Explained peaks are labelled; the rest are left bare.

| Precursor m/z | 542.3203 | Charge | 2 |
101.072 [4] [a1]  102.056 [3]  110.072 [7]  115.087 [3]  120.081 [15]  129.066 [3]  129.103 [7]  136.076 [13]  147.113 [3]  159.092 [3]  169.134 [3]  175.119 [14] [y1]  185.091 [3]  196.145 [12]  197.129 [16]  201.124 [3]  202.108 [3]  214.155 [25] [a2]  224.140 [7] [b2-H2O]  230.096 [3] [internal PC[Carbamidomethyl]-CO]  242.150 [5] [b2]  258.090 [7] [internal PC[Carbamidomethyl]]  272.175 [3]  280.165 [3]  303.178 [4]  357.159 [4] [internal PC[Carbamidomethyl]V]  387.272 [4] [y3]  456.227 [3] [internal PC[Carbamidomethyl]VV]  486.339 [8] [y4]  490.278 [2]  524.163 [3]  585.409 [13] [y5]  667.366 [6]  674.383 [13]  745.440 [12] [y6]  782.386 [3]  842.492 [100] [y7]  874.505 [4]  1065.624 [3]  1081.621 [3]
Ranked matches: {"QLPC[Carbamidomethyl]VVVLR": "near certain, 99%"}
Elemental formula: C48H86N14O12S
Monoisotopic mass: 1082.6270 Da
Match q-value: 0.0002
Taxon: Trypanosoma brucei
Neutral mass: 1082.626 Da

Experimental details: The sample under study is from Trypanosoma brucei. Recorded for this sample: material: cells; time: bloodstream form. Digest: trypsin. Spectra from Q Exactive. Fragment m/z values are singly charged equivalents where a charge could be assigned, and as recorded otherwise.